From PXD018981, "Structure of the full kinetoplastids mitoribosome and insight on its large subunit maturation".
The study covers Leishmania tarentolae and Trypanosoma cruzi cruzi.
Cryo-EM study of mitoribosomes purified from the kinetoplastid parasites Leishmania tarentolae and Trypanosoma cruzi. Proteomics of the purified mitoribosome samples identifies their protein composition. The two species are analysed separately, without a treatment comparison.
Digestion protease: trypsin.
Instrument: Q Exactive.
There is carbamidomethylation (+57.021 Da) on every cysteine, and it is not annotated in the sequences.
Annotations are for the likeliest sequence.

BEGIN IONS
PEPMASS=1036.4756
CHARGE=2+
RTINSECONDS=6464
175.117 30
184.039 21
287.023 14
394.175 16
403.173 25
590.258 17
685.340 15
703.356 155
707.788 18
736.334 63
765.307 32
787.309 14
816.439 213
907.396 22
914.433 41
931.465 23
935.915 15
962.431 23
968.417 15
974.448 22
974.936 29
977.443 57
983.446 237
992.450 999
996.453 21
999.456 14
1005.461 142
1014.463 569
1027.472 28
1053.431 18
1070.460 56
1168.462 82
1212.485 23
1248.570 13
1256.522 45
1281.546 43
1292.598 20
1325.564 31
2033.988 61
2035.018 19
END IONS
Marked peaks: 175.117 (y1), 403.173 (y3-NH3), 685.340 (y6-H2O), 703.356 (y6), 787.309 (y13-NH3++), 816.439 (y7), 1027.472 (precursor-H2O++), 1053.431 (y9-NH3), 1070.460 (y9), 1256.522 (b11)
Top hit: LTPAVNENYTDIPVSNMR with a potassium ion in place of a proton (+37.956 Da) (unlocalised)
Match confidence: weak
Other candidates: none close
Observed mass: 2070.937 Da